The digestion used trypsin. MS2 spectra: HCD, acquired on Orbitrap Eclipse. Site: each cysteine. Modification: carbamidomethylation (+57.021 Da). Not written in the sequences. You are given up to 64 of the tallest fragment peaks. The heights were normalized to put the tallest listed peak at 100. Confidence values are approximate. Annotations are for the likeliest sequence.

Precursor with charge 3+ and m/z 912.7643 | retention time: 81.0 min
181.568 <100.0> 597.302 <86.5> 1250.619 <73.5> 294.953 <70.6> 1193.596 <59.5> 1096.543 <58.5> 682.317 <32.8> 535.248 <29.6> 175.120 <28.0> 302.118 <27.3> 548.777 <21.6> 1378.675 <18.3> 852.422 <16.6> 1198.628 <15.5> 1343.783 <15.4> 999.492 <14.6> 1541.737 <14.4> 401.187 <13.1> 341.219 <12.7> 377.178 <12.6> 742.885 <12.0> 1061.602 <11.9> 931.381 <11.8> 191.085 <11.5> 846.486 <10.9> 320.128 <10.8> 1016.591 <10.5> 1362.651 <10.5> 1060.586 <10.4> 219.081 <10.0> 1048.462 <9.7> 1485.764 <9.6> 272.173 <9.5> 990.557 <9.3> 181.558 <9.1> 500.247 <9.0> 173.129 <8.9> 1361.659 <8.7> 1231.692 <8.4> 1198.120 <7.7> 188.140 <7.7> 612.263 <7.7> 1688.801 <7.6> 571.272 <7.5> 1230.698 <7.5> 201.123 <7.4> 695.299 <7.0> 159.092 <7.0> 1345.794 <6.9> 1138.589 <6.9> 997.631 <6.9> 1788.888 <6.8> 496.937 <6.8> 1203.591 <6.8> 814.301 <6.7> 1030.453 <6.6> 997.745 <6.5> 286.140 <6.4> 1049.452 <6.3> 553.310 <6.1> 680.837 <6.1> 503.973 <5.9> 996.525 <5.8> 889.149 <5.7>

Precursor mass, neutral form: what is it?
2735.271 Da. Working: subtract the proton mass 1.00728 from the m/z, then multiply by 3.

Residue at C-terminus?
Residue: arginine (R).

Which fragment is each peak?
173.129 is TV-CO internal | 175.120 is y1 | 191.085 is a2 | 201.123 is TV internal | 219.081 is b2 | 302.118 is b3-H2O | 320.128 is b3 | 377.178 is y3 | 401.187 is b4-H2O | 500.247 is y8^2+ | 535.248 is y5 | 548.777 is y9^2+ | 597.302 is y10^2+ | 680.837 is y12-H2O^2+ | 682.317 is y6 | 852.422 is y7 | 931.381 is b10-H2O | 999.492 is y8 | 1030.453 is b11-H2O | 1048.462 is b11 | 1096.543 is y9 | 1193.596 is y10 | 1250.619 is y11 | 1361.659 is y12-NH3 | 1362.651 is y12-NH3 M+1 | 1378.675 is y12 | 1541.737 is y13 | 1688.801 is y14

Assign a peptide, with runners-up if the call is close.
SMTVGDDGSVVFYQGPPFK(+42.01)FSASDR, 99%

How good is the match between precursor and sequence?
Theoretical m/z = 912.7585, thus error = +6.3 ppm.

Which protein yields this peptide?
Actin-interacting protein 1 (AIP1, P46680), residues 176 to 200.